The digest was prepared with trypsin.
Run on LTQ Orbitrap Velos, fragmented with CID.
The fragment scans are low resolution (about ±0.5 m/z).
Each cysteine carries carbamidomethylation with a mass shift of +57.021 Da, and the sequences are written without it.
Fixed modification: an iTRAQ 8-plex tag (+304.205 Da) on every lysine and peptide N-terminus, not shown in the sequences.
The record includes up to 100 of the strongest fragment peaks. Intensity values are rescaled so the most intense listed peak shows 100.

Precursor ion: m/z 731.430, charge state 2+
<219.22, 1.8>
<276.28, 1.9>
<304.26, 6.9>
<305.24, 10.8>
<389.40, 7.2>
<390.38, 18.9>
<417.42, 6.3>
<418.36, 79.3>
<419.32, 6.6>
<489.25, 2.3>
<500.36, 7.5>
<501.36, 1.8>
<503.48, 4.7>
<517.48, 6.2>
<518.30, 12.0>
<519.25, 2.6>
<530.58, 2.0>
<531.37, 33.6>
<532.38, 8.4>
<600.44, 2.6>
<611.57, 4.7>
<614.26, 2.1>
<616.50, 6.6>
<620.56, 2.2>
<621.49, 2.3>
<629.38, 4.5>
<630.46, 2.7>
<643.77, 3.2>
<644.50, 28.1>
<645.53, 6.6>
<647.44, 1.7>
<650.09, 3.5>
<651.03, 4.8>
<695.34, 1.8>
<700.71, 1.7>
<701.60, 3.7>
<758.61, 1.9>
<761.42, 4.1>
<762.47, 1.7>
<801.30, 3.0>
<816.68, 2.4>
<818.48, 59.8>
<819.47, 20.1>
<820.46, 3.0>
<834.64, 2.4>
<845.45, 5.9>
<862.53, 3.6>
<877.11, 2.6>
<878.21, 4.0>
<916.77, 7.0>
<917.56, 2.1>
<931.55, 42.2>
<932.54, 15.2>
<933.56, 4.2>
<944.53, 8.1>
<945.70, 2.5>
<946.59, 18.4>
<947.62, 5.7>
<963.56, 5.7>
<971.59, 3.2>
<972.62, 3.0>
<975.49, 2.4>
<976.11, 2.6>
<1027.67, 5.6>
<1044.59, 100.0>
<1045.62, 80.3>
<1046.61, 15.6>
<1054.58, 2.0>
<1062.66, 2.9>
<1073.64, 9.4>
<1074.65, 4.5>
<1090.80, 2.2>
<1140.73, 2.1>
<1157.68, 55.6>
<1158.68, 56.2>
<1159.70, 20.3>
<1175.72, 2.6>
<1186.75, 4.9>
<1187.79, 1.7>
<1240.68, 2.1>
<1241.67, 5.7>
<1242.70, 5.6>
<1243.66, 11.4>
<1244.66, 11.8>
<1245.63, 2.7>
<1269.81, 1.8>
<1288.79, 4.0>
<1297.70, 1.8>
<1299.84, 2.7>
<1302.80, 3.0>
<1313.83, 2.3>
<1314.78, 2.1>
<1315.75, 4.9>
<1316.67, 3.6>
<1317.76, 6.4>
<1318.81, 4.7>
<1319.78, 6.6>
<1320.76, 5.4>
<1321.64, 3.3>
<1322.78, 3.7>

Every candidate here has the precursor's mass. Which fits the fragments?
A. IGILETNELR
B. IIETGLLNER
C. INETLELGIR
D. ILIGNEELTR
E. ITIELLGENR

Answer: D
Matched b and y ion counts: 8 for A, 10 for B, 6 for C, 15 for D and 5 for E.

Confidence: 99%
Peak annotations: y2 = 276.28 | y3 = 389.40 | a1 = 390.38 | b1 = 418.36 | b1 13C = 419.32 | y4-H2O = 500.36 | a2 = 503.48 | y4 = 518.30 | y4 13C = 519.25 | b2 = 531.37 | b2 13C = 532.38 | a3 = 616.50 | y5-H2O = 629.38 | b3 = 644.50 | b3 13C = 645.53 | b4 = 701.60 | y6 = 761.42 | y6 13C = 762.47 | y7 = 818.48 | y7 13C = 819.47 | y8 = 931.55 | y8 13C = 932.54 | b6 = 944.53 | b6 13C = 945.70 | y9 = 1044.59 | y9 13C = 1045.62 | b7 = 1073.64 | b7 13C = 1074.65 | a8 = 1158.68 | b8 = 1186.75 | b8 13C = 1187.79 | b9-H2O = 1269.81